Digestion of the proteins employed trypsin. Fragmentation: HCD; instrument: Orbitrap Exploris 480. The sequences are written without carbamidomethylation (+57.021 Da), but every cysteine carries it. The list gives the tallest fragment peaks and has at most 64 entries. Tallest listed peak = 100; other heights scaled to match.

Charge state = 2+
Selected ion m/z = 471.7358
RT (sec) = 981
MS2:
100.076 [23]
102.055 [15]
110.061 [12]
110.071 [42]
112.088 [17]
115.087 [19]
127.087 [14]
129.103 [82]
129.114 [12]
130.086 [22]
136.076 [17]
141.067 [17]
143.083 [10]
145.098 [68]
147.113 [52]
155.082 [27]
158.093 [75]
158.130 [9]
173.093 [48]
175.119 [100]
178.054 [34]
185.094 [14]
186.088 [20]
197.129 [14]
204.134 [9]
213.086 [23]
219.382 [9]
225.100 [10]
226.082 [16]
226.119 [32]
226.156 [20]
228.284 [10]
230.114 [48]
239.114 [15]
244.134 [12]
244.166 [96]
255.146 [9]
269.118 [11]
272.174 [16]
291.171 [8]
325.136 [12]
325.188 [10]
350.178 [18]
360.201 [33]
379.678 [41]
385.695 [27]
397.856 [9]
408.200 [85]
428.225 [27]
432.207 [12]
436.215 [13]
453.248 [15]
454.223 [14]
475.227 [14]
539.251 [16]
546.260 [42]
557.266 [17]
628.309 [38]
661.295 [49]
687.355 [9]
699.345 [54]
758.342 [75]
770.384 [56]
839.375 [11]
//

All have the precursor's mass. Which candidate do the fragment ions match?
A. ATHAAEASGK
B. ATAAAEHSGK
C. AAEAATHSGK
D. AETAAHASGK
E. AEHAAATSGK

Candidate B: ATAAAEHSGK. Matched b and y ions per candidate: 7 for A, 13 for B, 6 for C, 4 for D and 4 for E.

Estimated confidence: confident
Peak assignments: 102.055 is E immonium, 110.071 is H immonium, 129.103 is y1-H2O, 130.086 is y1-NH3, 145.098 is a2, 147.113 is y1, 155.082 is b2-H2O, 173.093 is b2, 204.134 is y2, 226.119 is b3-H2O, 244.134 is b3, 291.171 is y3, 350.178 is y7^2, 385.695 is y8^2, 428.225 is y4, 436.215 is y9^2, 539.251 is y5-H2O, 557.266 is y5, 628.309 is y6, 699.345 is y7, 770.384 is y8